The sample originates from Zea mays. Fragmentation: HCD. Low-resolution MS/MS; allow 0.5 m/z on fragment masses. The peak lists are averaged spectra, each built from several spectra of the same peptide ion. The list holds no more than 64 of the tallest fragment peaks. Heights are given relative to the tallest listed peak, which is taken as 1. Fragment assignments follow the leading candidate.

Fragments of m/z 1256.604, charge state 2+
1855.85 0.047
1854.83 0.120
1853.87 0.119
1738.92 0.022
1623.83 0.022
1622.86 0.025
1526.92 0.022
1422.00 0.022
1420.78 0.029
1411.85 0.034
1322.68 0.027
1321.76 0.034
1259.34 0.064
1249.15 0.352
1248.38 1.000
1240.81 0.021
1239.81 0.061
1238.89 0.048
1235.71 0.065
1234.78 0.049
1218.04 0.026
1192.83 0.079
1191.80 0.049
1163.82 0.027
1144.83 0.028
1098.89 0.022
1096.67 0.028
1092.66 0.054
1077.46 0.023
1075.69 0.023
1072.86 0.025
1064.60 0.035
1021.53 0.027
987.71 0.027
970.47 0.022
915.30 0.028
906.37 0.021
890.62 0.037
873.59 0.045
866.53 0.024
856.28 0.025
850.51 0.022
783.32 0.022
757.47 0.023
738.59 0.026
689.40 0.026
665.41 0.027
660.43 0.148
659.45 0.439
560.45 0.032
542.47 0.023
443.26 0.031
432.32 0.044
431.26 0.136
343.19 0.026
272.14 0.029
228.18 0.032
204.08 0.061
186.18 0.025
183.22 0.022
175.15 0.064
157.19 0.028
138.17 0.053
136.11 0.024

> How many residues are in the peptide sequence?
Number of residues: 24.

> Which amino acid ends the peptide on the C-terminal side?
Arginine (R)

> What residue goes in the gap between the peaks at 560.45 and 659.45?
For a gap of 99.00, the match is valine (V), with residue mass 99.07.

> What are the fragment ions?
175.15 -> y1; 431.26 -> y4; 560.45 -> y5; 659.45 -> y6; 987.71 -> y9; 1321.76 -> y12; 1420.78 -> y13; 228.18 -> b2; 443.26 -> b5; 542.47 -> b6; 689.40 -> b7; 890.62 -> b9; 1021.53 -> b10; 1092.66 -> b11; 1191.80 -> b12; 1411.85 -> b14; 1738.92 -> b17; 1853.87 -> b18; 157.19 -> y1-H2O; 757.47 -> y7-NH3; 1075.69 -> b11-NH3; 1064.60 -> a11; 1163.82 -> a12; 136.11 -> imm(Y); 432.32 -> y4 isotope; 660.43 -> y6 isotope; 1322.68 -> y12 isotope; 1854.83 -> b18 isotope

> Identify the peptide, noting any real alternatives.
RAGGTVFSNMAVGYNNVDVEAANR 99%

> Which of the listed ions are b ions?
b2, b5, b6, b7, b9, b10, b11, b12, b14, b17 and b18.

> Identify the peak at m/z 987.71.
m/z 987.71 = y9; the last 9 residues (NVDVEAANR), charge 1+.

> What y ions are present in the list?
y1, y4, y5, y6, y9, y12 and y13.